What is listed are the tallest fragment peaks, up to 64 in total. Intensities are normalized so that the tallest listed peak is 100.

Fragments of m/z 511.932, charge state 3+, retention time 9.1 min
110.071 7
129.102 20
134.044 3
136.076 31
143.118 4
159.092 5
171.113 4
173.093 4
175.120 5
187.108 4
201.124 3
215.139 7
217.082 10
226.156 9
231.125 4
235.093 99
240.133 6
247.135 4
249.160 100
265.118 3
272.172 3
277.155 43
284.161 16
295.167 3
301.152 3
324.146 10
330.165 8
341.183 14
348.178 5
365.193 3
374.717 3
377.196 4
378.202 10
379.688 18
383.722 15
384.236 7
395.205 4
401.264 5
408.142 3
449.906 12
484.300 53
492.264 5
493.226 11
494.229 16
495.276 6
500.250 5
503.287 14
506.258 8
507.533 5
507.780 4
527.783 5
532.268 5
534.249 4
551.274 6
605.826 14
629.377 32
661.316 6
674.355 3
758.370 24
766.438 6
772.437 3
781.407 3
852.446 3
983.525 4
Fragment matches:
175.12	y1
532.27	y4
661.32	y5
758.37	y6
379.69	y6++
983.53	y8
492.26	y8++
527.78	y9++
605.83	y11++
674.36	y12++
449.91	y12+++
324.15	b2
551.27	b5
506.26	precursor-NH3+++
110.07	immonium H
159.09	immonium W
Ranking: {"WHGVAPKPEEVER": "99%"}
PTMs: none
Backbone bonds with an ion: 8 of 12
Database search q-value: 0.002
Protein: Transketolase (SAMN02745218_00072, A0A1M4SBM5)
Protein positions: 254-266
Measured neutral mass: 1532.774 Da
Residues the ladder does not order: G3-V4, P6-K7, E10-E12

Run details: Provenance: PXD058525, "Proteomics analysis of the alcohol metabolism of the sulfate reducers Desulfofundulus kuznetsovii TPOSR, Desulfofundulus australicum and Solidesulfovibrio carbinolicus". Sample conditions: organism: Desulfofundulus kuznetsovii; strain: TPOSR; material: cells; genotype: wild type; treatment: electron donor: lactate (control); dose: 20 mM; time: mid-exponential phase; setting: 55 °C. Proteins were digested with trypsin. The peptide ions were fragmented by HCD; the mass spectrometer was Orbitrap Exploris 480.